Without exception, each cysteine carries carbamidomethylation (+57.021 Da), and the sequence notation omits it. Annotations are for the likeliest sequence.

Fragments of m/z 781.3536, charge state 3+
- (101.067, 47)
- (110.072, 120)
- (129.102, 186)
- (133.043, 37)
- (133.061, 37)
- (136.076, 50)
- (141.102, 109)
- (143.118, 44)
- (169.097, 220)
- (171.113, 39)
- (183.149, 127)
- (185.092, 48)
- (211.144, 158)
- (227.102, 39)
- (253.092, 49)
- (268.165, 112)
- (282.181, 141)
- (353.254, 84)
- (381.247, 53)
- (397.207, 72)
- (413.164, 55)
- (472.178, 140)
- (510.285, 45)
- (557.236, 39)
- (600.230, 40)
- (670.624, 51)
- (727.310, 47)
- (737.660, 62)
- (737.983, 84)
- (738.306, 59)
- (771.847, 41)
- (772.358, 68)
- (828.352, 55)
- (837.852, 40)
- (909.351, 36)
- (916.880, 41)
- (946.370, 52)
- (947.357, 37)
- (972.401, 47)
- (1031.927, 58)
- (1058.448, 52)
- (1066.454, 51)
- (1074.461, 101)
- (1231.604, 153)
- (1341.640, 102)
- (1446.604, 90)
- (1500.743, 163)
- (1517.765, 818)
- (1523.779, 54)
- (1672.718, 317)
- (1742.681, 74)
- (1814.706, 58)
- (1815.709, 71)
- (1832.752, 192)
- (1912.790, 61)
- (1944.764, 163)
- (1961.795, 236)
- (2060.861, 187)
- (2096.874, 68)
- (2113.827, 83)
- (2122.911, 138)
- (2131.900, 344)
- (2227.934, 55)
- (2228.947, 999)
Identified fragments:
133.061 y1
472.178 y4
600.230 y5
946.370 y8
1074.461 y9
1672.718 y15
1832.752 y16
916.880 y16^2+
1961.795 y17
2060.861 y18
2131.900 y19
1066.454 y19^2+
2228.947 y20
211.144 b2
282.181 b3
381.247 b4
828.352 y15-NH3^2+
1815.709 y16-NH3
1944.764 y17-NH3
972.401 y17-H2O^2+
183.149 a2
353.254 a4
141.102 int(PA-CO)
143.118 int(AV-CO)
169.097 int(PA)
171.113 int(AV)
227.102 int(PE)
253.092 int(HD)
268.165 int(PAV)
397.207 int(PAVE)
413.164 int(PEGE)
557.236 int(PAVEC)
110.072 imm. H
133.043 imm. C(cam)
Peptide matches:
- LPAVECPEGESVKCSVQHDSN | near certain, 99%
PTMs: only the fixed ones
Calculated mass: 2341.0315 Da
Precursor mass error: +3.2 ppm
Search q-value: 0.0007

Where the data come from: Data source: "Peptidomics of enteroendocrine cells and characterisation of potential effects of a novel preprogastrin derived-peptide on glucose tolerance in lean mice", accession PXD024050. Sample: Mus musculus. FACS-sorted cells or tissue homogenised in 6 M guanidine HCl, 80% acetonitrile precipitation, HLB µElution SPE, reduction and alkylation; nano-flow LC-MS/MS on Q Exactive Plus, data-dependent acquisition, PEAKS identification. Digestion protocol: none (no protease).